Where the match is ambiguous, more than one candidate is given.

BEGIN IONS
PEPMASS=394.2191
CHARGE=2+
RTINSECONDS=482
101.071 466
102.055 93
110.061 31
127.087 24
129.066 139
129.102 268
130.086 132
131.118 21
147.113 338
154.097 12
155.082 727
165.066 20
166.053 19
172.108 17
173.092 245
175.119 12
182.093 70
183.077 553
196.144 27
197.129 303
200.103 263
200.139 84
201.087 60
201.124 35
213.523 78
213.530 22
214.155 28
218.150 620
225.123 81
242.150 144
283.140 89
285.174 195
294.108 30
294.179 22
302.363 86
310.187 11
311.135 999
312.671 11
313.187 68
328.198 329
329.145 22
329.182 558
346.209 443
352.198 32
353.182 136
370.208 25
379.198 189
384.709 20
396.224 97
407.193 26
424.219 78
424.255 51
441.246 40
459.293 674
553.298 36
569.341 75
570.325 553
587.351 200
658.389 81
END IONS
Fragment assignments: Q immonium 101.071, a1 102.055, y1-H2O 129.102, y1-NH3 130.086, y1 147.113, internal AQ-CO 172.108, a2 173.092, b2-H2O 183.077, internal AQ 200.103, y2-H2O 200.139, b2 201.087, y2-NH3 201.124, internal QI-CO 214.155, y2 218.150, internal QI 242.150, y5++ 294.179, b3-H2O 311.135, internal AQI 313.187, y3-H2O 328.198, b3 329.145, y3-NH3 329.182, y3 346.209, internal QIQ 370.208, b4-H2O 424.219, internal AQIQ 441.246, y4 459.293, y5-NH3 570.325, y5 587.351, y6 658.389
First choice: EAQIQAK
Confidence in the match: 99%
Next best: nothing close
PTMs: none
Elemental formula: C33H58N10O12
Precursor mass error: +0.1 ppm
Protein's organism: Legionella pneumophila
Precursor neutral mass: 786.424 Da
Stretches of unproven order: none

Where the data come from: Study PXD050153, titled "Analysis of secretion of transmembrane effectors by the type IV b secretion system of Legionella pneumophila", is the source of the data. Source species: Legionella pneumophila. enzyme=trypsin. Setup: Q Exactive, HCD.